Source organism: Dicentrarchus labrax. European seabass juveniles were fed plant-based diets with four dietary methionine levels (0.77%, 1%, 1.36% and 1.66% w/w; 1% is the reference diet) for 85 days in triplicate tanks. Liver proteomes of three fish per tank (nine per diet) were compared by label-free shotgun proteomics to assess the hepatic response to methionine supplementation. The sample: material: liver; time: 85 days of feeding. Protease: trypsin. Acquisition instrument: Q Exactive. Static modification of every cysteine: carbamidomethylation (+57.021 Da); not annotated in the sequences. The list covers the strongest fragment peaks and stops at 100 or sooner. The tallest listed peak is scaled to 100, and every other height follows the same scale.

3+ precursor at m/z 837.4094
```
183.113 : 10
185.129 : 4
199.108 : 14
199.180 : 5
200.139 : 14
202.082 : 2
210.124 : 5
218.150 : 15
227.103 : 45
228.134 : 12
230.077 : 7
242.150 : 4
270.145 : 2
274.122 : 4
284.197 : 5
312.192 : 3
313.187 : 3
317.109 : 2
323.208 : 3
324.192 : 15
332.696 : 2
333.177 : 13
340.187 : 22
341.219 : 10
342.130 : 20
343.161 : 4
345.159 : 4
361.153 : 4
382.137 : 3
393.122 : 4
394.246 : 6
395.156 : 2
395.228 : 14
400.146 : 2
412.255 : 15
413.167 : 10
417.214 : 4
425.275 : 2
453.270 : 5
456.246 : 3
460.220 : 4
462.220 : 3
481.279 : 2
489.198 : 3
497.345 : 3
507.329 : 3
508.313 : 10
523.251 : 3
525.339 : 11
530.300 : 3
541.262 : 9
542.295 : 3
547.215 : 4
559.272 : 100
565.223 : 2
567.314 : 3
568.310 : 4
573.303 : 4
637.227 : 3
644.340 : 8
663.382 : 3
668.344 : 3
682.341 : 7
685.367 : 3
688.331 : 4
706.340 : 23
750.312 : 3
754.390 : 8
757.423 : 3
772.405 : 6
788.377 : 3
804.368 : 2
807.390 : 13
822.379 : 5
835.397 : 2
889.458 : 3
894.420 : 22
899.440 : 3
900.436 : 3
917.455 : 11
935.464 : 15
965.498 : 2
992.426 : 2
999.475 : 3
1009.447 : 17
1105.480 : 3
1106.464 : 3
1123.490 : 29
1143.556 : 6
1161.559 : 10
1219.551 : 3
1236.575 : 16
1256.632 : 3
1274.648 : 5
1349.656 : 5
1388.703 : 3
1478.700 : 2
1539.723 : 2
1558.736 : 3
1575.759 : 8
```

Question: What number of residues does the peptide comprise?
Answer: Length: 22 residues.

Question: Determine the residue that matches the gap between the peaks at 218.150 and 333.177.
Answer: Here the gap is 115.027, a match for aspartate (D) with its residue mass of 115.027.

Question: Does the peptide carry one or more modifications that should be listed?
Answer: No modifications to list.

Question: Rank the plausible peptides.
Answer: QVLALCSYPELLNDSTFPEDAK
Chance of being right: 99%

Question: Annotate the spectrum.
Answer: 218.150 is y2 | 333.177 is y3 | 462.220 is y4 | 559.272 is y5 | 706.340 is y6 | 807.390 is y7 | 894.420 is y8 | 1009.447 is y9 | 1123.490 is y10 | 1236.575 is y11 | 1349.656 is y12 | 1478.700 is y13 | 1575.759 is y14 | 788.377 is y14++ | 228.134 is b2 | 341.219 is b3 | 412.255 is b4 | 525.339 is b5 | 685.367 is b6 | 772.405 is b7 | 935.464 is b8 | 1161.559 is b10 | 1274.648 is b11 | 541.262 is y5-H2O | 688.331 is y6-H2O | 345.159 is y6-NH3++ | 992.426 is y9-NH3 | 1105.480 is y10-H2O | 1106.464 is y10-NH3 | 1219.551 is y11-NH3 | 1558.736 is y14-NH3 | 210.124 is b2-H2O | 323.208 is b3-H2O | 324.192 is b3-NH3 | 394.246 is b4-H2O | 395.228 is b4-NH3 | 507.329 is b5-H2O | 508.313 is b5-NH3 | 668.344 is b6-NH3 | 754.390 is b7-H2O | 917.455 is b8-H2O | 1143.556 is b10-H2O | 1256.632 is b11-H2O | 200.139 is a2 | 497.345 is a5 | 185.129 is LA internal | 199.108 is PE-CO internal | 202.082 is ND-CO internal | 227.103 is PE internal | 230.077 is ND internal | 274.122 is LC internal | 284.197 is VLA internal | 317.109 is NDS internal | 340.187 is PEL internal | 342.130 is PED internal | 343.161 is LND internal | 361.153 is LCS internal | 413.167 is PEDA internal | 453.270 is PELL internal | 456.246 is LLND internal | 489.198 is FPED internal | 567.314 is PELLN internal | 682.341 is PELLND internal

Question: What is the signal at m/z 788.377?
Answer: It is y14++ at m/z 788.377: the last 14 residues (PELLNDSTFPEDAK), charge 2+.